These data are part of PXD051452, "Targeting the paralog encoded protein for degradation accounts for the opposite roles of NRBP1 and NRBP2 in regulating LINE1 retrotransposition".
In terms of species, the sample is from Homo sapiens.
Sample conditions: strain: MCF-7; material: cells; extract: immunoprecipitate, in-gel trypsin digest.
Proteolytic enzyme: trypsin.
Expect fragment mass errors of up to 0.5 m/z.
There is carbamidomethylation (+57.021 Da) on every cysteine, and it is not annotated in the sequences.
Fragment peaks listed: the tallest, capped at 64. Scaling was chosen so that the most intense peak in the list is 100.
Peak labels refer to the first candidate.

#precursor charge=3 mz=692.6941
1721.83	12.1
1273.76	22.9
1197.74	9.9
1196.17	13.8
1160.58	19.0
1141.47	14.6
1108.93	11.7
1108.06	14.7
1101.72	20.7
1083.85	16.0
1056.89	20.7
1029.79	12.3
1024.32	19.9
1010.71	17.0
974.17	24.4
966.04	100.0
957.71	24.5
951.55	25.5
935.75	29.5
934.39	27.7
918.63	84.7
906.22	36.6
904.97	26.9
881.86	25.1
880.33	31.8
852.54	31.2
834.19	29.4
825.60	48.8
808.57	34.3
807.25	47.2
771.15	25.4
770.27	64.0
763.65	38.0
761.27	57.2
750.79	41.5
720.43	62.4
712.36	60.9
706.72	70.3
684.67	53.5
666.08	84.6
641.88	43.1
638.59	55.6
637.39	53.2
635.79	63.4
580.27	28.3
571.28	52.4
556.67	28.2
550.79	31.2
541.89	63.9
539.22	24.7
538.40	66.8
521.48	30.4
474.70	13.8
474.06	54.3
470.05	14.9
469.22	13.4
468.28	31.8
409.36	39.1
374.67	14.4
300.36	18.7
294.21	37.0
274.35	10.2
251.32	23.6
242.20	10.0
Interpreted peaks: b2 (242.20) | y7^2 (468.28) | y8^2 (541.89) | b9^2 (571.28) | b10^2 (635.79) | y5 (720.43) | y6 (807.25) | b15^2 (951.55) | b9 (1141.47) | y13 (1721.83)
Top hit: LQLERQLIM[Oxidation]QSEMRER (prob. 0.98)
Chemical formula: C85H150N28O28S2 | Calculated mass: 2075.0616 Da | Precursor mass error: -0.5 ppm | Share of listed intensity explained: 17% | Protein: Plasminogen receptor (KT) (PLGRKT, Q9HBL7) | Species: Homo sapiens | Order taken from the database: L1-Q2, E4-I8, E12-E15